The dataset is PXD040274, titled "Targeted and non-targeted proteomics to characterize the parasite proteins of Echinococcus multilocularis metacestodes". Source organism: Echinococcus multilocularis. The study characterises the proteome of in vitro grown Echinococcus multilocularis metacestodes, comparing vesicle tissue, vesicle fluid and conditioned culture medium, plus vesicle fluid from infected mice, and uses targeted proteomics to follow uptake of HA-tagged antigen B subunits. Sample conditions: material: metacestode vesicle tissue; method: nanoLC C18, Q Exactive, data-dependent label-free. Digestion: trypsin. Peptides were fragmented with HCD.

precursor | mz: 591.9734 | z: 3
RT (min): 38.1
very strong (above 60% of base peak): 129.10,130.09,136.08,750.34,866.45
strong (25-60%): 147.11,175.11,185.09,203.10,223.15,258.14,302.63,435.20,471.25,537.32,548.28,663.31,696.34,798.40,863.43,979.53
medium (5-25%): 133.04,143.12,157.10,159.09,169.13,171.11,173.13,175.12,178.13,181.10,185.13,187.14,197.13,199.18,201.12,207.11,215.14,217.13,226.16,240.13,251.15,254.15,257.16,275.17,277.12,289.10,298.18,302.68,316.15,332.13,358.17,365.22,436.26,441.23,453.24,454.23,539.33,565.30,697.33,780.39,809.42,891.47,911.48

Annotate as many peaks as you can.
147.11 y1 +K | 275.17 y2 +Q | 435.20 y3 +C[+57.0215] | 548.28 y4 +L | 663.31 y5 +D | 750.34 y6 +S | 863.43 y7 +L | 358.17 b3 +DNK | 471.25 b4 +L | 798.40 b7 +PTE | 911.48 b8 +I | 129.10 y1-H2O | 130.09 y1-NH3 | 257.16 y2-H2O | 258.14 y2-NH3 | 453.24 b4-H2O | 454.23 b4-NH3 | 780.39 b7-H2O | 316.15 internal LSD | 441.23 internal LPTE | 133.04 imm C(cam)

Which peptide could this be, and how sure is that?
- DNKLPTEILSDLC[+57.0215]QK (confidence 99%)

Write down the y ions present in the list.
y1, y2, y3, y4, y5, y6 and y7.

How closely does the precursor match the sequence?
The calculated m/z comes out at 591.9732, for an error of +0.3 ppm.

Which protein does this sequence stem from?
Otoferlin (A0A0S4MK67), residues 1775 to 1789.

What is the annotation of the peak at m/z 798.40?
Identity of m/z 798.40: b7 - the first 7 residues (DNKLPTE), charge 1+.